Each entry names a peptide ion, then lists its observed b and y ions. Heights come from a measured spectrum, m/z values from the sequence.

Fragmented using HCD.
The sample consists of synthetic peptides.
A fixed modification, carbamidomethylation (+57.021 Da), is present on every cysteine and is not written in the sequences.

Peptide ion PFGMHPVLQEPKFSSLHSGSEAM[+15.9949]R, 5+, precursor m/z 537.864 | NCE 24
245.128 (13%) "b_2"
285.628 (24%) "b_5^2"
302.150 (10%) "b_3"
377.163 (8%) "y_7^2"
383.689 (8%) "b_7^2"
393.191 (6%) "y_3"
433.190 (8%) "b_4"
445.693 (14%) "y_8^2"
504.260 (22%) "b_9^2"
517.252 (100%) "y_14^3"
532.606 (30%) "b_14^3"
561.617 (8%) "b_15^3"
568.781 (29%) "b_10^2"
570.249 (66%) "b_5"
589.267 (8%) "y_11^2"
599.312 (16%) "b_16^3"
617.308 (7%) "b_11^2"
640.648 (24%) "y_17^3"
662.801 (27%) "y_12^2"
666.288 (26%) "y_6"
673.670 (14%) "y_18^3"
674.008 (13%) "b_18^3"
706.021 (43%) "y_19^3"
753.320 (44%) "y_7"
841.922 (10%) "b_15^2"

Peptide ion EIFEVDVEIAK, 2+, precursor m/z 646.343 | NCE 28
147.113 (9%) "y_1"
218.150 (12%) "y_2"
243.134 (37%) "b_2"
331.234 (9%) "y_3"
390.202 (7%) "b_3"
460.277 (12%) "y_4"
519.245 (6%) "b_4"
525.279 (13%) "y_9^2"
559.345 (14%) "y_5"
674.372 (65%) "y_6"
733.340 (3%) "b_6"
773.440 (92%) "y_7"
832.409 (5%) "b_7"
902.483 (61%) "y_8"
1049.551 (100%) "y_9"
1162.635 (4%) "y_10"

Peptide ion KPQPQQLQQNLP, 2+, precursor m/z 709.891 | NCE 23
116.071 (5%) "y_1"
226.155 (2%) "b_2"
229.155 (4%) "y_2"
343.198 (1%) "y_3"
354.214 (3%) "b_3"
410.737 (1%) "b_7^2"
471.256 (1%) "y_4"
474.767 (1%) "b_8^2"
538.796 (4%) "b_9^2"
595.817 (31%) "b_10^2"
599.315 (1%) "y_5"
652.359 (100%) "b_11^2"
707.383 (2%) "b_6"
820.468 (4%) "b_7"
948.526 (5%) "b_8"
1065.569 (1%) "y_9"
1076.585 (2%) "b_9"
1190.628 (4%) "b_10"
1193.627 (1%) "y_10"
1303.712 (3%) "b_11"

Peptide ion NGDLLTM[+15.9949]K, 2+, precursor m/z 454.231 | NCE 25
147.113 (15%) "y_1"
172.072 (54%) "b_2"
254.644 (1%) "y_4^2"
287.099 (50%) "b_3"
294.148 (20%) "y_2"
311.186 (9%) "y_5^2"
368.699 (1%) "y_6^2"
395.196 (100%) "y_3"
397.210 (2%) "y_7^2"
400.183 (13%) "b_4"
508.280 (79%) "y_4"
513.267 (3%) "b_5"
614.314 (1%) "b_6"
621.364 (63%) "y_5"
736.391 (38%) "y_6"
761.350 (1%) "b_7"
793.412 (39%) "y_7"

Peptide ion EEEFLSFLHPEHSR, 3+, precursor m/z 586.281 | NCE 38
175.119 (9%) "y_1"
200.109 (1%) "y_3^2"
259.092 (9%) "b_2"
262.151 (4%) "y_2"
313.156 (6%) "y_5^2"
381.686 (21%) "y_6^2"
388.135 (3%) "b_3"
399.210 (12%) "y_3"
438.228 (3%) "y_7^2"
511.762 (5%) "y_8^2"
528.253 (5%) "y_4"
555.278 (19%) "y_9^2"
611.820 (8%) "y_10^2"
625.305 (100%) "y_5"
685.354 (3%) "y_11^2"
749.875 (1%) "y_12^2"
762.364 (25%) "y_6"
875.448 (9%) "y_7"
1022.517 (4%) "y_8"
1109.549 (7%) "y_9"
1222.633 (1%) "y_10"

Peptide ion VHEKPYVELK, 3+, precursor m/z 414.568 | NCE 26
147.113 (54%) "y_1"
237.135 (67%) "b_2"
260.197 (86%) "y_2"
296.166 (7%) "b_5^2"
366.177 (22%) "b_3"
374.716 (25%) "y_6^2"
377.698 (9%) "b_6^2"
389.239 (18%) "y_3"
438.763 (11%) "y_7^2"
488.308 (27%) "y_4"
491.753 (37%) "b_8^2"
494.272 (31%) "b_4"
503.284 (17%) "y_8^2"
571.814 (100%) "y_9^2"
651.371 (22%) "y_5"
748.424 (88%) "y_6"
754.388 (12%) "b_6"
876.519 (15%) "y_7"
982.499 (17%) "b_8"
1005.562 (9%) "y_8"

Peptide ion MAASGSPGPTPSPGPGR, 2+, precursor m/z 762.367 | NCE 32
175.119 (2%) "y_1"
203.085 (15%) "b_2"
232.140 (1%) "y_2"
274.122 (11%) "b_3"
329.193 (3%) "y_3"
361.154 (4%) "b_4"
384.704 (1%) "y_8^2"
386.215 (2%) "y_4"
418.175 (2%) "b_5"
433.230 (6%) "y_9^2"
461.741 (2%) "y_10^2"
483.267 (23%) "y_5"
505.208 (4%) "b_6"
510.267 (44%) "y_11^2"
553.783 (6%) "y_12^2"
570.299 (3%) "y_6"
582.294 (1%) "y_13^2"
602.260 (1%) "b_7"
625.810 (1%) "y_14^2"
659.282 (1%) "b_8"
661.328 (2%) "y_15^2"
667.352 (37%) "y_7"
696.847 (1%) "y_16^2"
768.400 (3%) "y_8"
857.382 (1%) "b_10"
865.453 (19%) "y_9"
922.474 (16%) "y_10"
1019.527 (100%) "y_11"
1041.467 (1%) "b_12"
1106.559 (8%) "y_12"
1163.580 (12%) "y_13"
1250.612 (9%) "y_14"
1321.650 (4%) "y_15"
1392.687 (1%) "y_16"

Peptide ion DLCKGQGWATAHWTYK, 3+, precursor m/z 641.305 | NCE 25
147.113 (25%) "y_1"
229.118 (23%) "b_2"
310.176 (14%) "y_2"
367.685 (11%) "y_5^2"
389.149 (19%) "b_3"
403.203 (14%) "y_6^2"
411.224 (10%) "y_3"
453.727 (35%) "y_7^2"
473.216 (25%) "b_8^2"
489.246 (23%) "y_8^2"
508.735 (13%) "b_9^2"
517.244 (3%) "b_4"
559.258 (20%) "b_10^2"
574.265 (4%) "b_5"
582.285 (10%) "y_9^2"
597.303 (29%) "y_4"
610.796 (15%) "y_10^2"
702.324 (13%) "b_6"
703.336 (74%) "y_12^2"
734.362 (38%) "y_5"
756.346 (6%) "b_13^2"
759.345 (28%) "b_7"
767.383 (65%) "y_13^2"
805.399 (42%) "y_6"
806.870 (15%) "b_14^2"
847.399 (100%) "y_14^2"
888.402 (36%) "b_15^2"
906.447 (69%) "y_7"
945.425 (13%) "b_8"
977.484 (51%) "y_8"
1016.462 (11%) "b_9"
1188.547 (4%) "b_11"
1220.585 (3%) "y_10"

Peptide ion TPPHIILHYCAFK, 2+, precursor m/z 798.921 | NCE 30
147.113 (5%) "y_1"
199.108 (34%) "b_2"
294.181 (11%) "y_2"
296.160 (9%) "b_3"
365.218 (9%) "y_3"
433.219 (8%) "b_4"
525.249 (25%) "y_4"
546.303 (8%) "b_5"
651.345 (33%) "y_10^2"
652.334 (8%) "b_11^2"
659.388 (7%) "b_6"
688.312 (28%) "y_5"
699.871 (68%) "y_11^2"
748.398 (100%) "y_12^2"
825.371 (36%) "y_6"
938.455 (38%) "y_7"
1051.539 (59%) "y_8"
1164.623 (41%) "y_9"
1301.682 (33%) "y_10"
1398.735 (89%) "y_11"

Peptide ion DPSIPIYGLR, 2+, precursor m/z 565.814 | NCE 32
175.119 (3%) "y_1"
213.087 (6%) "b_2"
288.203 (1%) "y_2"
300.119 (30%) "b_3"
345.224 (1%) "y_3"
359.716 (4%) "y_6^2"
413.203 (6%) "b_4"
416.258 (1%) "y_7^2"
508.288 (3%) "y_4"
621.372 (1%) "y_5"
718.425 (100%) "y_6"
831.509 (3%) "y_7"
918.541 (3%) "y_8"

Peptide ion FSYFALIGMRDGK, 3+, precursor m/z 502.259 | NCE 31
147.113 (42%) "y_1"
204.134 (28%) "y_2"
235.108 (39%) "b_2"
388.708 (14%) "y_7^2"
398.171 (28%) "b_3"
445.250 (14%) "y_8^2"
480.768 (43%) "y_9^2"
554.303 (52%) "y_10^2"
606.303 (12%) "y_5"
635.834 (41%) "y_11^2"
663.324 (100%) "y_6"
679.350 (27%) "y_12^2"
776.408 (71%) "y_7"
889.492 (27%) "y_8"
960.530 (39%) "y_9"
1107.598 (9%) "y_10"